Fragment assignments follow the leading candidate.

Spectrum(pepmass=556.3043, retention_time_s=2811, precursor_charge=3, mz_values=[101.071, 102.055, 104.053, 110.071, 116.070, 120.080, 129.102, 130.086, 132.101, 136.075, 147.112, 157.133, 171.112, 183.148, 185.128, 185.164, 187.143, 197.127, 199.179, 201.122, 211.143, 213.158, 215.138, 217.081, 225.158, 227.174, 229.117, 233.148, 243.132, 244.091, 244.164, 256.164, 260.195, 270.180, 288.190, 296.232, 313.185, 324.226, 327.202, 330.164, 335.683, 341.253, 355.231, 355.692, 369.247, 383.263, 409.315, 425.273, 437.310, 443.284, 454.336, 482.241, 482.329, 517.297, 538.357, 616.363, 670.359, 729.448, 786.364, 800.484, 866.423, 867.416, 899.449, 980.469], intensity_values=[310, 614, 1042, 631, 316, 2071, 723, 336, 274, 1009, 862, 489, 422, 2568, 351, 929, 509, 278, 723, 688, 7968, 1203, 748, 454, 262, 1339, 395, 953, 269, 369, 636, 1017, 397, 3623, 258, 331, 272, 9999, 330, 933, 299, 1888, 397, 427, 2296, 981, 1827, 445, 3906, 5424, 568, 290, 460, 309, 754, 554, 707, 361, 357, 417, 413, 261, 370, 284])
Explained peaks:
- 147.112: y1
- 129.102: y1-H2O
- 110.071: imm(H)
- 102.055: imm(E)
- 616.363: y5
- 800.484: y7
- 260.195: y2
- 729.448: y6
- 130.086: y1-NH3
- 101.071: imm(Q)
- 517.297: y4
- 867.416: b7
Possible identities:
  HTKEELEALVQEIK (more likely than not, 80%)
Measured neutral mass: 1665.891 Da

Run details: Source species: Actinia fragacea. Sample details: extract: SDT buffer protein extract, trypsin digest. Digestion protease: trypsin. Instrument = Q Exactive HF; fragmentation = HCD.